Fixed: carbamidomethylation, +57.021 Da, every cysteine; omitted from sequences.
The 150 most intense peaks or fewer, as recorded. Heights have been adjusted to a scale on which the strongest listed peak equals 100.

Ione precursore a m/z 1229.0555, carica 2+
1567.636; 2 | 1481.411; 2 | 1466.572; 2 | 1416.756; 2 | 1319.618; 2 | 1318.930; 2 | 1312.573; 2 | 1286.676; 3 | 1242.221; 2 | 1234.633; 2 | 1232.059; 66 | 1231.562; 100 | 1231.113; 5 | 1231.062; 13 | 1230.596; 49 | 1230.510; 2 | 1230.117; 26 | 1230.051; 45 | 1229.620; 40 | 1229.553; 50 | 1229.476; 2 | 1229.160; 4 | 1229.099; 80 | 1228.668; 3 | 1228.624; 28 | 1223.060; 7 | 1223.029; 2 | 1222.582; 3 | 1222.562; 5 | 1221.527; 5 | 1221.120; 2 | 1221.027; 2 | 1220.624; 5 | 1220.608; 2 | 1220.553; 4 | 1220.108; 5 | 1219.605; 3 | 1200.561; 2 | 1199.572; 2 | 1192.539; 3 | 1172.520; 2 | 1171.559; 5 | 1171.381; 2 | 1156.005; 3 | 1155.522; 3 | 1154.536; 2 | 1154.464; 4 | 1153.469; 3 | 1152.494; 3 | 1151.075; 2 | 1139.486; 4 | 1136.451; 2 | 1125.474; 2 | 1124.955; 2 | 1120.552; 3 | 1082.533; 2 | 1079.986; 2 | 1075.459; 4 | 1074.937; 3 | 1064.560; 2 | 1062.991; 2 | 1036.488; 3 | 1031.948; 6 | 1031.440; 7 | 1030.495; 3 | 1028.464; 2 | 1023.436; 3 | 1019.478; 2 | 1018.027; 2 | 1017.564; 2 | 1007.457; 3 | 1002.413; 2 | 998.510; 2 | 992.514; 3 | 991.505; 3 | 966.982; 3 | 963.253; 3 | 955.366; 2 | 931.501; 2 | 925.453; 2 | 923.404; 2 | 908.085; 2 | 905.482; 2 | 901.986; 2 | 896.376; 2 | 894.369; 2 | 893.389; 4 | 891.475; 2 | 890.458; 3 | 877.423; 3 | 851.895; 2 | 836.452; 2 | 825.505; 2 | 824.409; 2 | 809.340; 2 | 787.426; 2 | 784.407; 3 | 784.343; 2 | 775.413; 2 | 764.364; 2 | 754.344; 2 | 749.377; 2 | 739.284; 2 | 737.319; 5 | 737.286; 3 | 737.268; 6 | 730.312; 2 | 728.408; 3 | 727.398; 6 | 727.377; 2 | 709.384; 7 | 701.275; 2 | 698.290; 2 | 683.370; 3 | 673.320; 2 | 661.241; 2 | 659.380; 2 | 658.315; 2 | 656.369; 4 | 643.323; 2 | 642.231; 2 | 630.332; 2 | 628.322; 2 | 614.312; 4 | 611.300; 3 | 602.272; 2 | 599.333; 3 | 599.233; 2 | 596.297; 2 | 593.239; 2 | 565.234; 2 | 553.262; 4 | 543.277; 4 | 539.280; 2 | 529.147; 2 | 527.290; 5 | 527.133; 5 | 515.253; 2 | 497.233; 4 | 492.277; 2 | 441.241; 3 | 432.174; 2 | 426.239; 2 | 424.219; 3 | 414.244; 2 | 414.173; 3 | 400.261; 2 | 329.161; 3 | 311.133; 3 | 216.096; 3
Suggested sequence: IADISQVYTQNAEMRPLGCCM [70%] / anything else [30%]
Peak annotations:
  527.133 y4
  737.286 y6
  893.389 y7
  1153.469 y9
  1466.572 y12
  1567.636 y13
  1172.520 y20++
  628.322 b6
  727.398 b7
  890.458 b8
  991.505 b9
  1154.536 b20++
  1136.451 y9-NH3
  611.300 b6-NH3
  709.384 b7-H2O
  1220.553 parent-NH3++
  992.514 b9 isotope

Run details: Sample source (organism): Homo sapiens. Experimental condition: material: esophagogastric junction tissue. Enzymatic digestion was performed using trypsin. Which instrument? autoflex.